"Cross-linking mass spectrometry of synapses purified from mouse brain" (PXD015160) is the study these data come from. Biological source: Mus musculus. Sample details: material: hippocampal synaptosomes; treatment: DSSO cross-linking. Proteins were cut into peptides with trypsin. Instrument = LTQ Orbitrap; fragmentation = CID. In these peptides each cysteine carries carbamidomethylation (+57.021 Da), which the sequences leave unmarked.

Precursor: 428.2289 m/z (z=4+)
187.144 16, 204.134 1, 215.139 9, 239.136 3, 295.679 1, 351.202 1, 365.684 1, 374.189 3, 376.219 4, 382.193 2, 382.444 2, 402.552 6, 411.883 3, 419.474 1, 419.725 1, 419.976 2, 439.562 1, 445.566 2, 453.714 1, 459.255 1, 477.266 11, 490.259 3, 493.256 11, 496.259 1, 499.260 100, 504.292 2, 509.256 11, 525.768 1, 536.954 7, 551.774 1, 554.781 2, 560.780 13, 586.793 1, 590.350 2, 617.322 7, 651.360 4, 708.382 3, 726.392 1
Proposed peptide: TLGLFQHHDAITGTAK, probable, 90%
Calculated monoisotopic mass: 1708.8897 Da
Intensity explained: 76%
Cleavages seen: 6 of 15
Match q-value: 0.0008
Precursor neutral mass: 1708.886 Da
Order taken from the database: G3-Q6, H7-A10, G13-K16
Annotated peaks:
187.144 16 <a2>, 204.134 1 <n/a>, 215.139 9 <b2>, 239.136 3 <y5++>, 295.679 1 <y6++>, 351.202 1 <n/a>, 365.684 1 <n/a>, 374.189 3 <b10+++>, 376.219 4 <y4>, 382.193 2 <n/a>, 382.444 2 <n/a>, 402.552 6 <n/a>, 411.883 3 <b11+++>, 419.474 1 <n/a>, 419.725 1 <n/a>, 419.976 2 <n/a>, 439.562 1 <n/a>, 445.566 2 <b12+++>, 453.714 1 <n/a>, 459.255 1 <y5-H2O>, 477.266 11 <y5>, 490.259 3 <n/a>, 493.256 11 <n/a>, 496.259 1 <n/a>, 499.260 100 <y14+++>, 504.292 2 <n/a>, 509.256 11 <n/a>, 525.768 1 <y10++>, 536.954 7 <y15+++>, 551.774 1 <b10-H2O++>, 554.781 2 <n/a>, 560.780 13 <b10++>, 586.793 1 <n/a>, 590.350 2 <y6>, 617.322 7 <b11++>, 651.360 4 <n/a>, 708.382 3 <n/a>, 726.392 1 <n/a>